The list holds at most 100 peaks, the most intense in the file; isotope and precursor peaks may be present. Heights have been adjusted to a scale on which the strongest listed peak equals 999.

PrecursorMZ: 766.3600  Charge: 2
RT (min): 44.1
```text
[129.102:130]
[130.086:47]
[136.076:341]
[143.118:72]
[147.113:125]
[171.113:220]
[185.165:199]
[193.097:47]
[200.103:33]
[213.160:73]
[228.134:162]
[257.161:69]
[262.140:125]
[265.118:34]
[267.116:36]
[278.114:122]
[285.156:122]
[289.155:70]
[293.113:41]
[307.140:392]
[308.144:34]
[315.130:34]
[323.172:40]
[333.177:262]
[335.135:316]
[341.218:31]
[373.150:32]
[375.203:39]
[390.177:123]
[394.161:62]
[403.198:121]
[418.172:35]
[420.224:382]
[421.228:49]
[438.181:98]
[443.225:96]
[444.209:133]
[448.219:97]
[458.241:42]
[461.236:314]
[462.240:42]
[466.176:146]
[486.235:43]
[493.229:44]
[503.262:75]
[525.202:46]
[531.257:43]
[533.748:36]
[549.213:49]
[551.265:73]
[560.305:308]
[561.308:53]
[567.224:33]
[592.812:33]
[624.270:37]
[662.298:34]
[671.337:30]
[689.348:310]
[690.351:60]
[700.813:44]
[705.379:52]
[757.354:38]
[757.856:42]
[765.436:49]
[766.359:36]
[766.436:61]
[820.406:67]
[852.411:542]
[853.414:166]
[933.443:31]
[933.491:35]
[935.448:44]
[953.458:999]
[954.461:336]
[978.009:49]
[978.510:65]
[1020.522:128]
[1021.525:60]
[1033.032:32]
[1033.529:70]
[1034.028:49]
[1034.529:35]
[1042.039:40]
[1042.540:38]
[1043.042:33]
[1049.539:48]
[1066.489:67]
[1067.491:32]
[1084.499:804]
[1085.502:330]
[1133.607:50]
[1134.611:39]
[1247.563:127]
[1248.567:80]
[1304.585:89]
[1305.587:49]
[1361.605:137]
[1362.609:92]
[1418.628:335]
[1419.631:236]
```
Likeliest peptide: IGGGYMTYEVQADK
Assignment confidence: 0.99
Theoretical neutral mass: 1530.7024 Da
Mass error: +2.0 ppm
Matched intensity: 75%
Bond coverage: 13 of 13
Measured neutral mass: 1530.705 Da
Order not fixed by the main ion series: none
Annotation: y8 953.458; y9 1084.499; y7 852.411; a5 420.224; immonium Y 136.076; y8 isotope 954.461; y13 1418.628; y9 isotope 1085.502; int(GGGY) 335.135; y4 461.236; y6 689.348; y5 560.305; y3 333.177; y13 isotope 1419.631; b2 171.113; y7 isotope 853.414; b3 228.134; y12 1361.605; y4-NH3 444.209; y1-H2O 129.102; y10 1247.563; y2 262.140; y1 147.113; b4 285.156; int(GGY) 278.114; b5 448.219; y4-H2O 443.225; y12 isotope 1362.609; y11 1304.585; y10 isotope 1248.567; a2 143.118; a4 257.161; y9-H2O 1066.489; int(TYE) 394.161; y6 isotope 690.351; y5 isotope 561.308; a5 isotope 421.228; y11 isotope 1305.587; y1-NH3 130.086; int(MTYE) 525.202; y8-H2O 935.448; int(TYEV) 493.229; y13-H2O++ 700.813; y4 isotope 462.240; parent-H2O++ isotope 757.856; int(YE) 293.113; parent-H2O++ 757.354; y9-H2O++ 533.748; parent++ 766.359; int(TY) 265.118; b7-H2O 662.298; int(QAD) 315.130; int(QA) 200.103; y9-H2O isotope 1067.491; y6-H2O 671.337
Looks chimeric with: LVQAEVSHANILSIDTEEAKK/3 at m/z 765.75, with b2 213.160; b3 341.218; y6 705.379; y7 820.406; y8 933.491; y9 1020.522; b10 1049.539; y10 1133.607

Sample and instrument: Species in the dataset: Sulfurospirillum multivorans and Sulfurospirillum cavolei NBRC 109482. The sample: material: cells; extract: crude extract, short SDS gel cleanup. The proteins underwent trypsin digestion. Instrument = Orbitrap Fusion; fragmentation = HCD.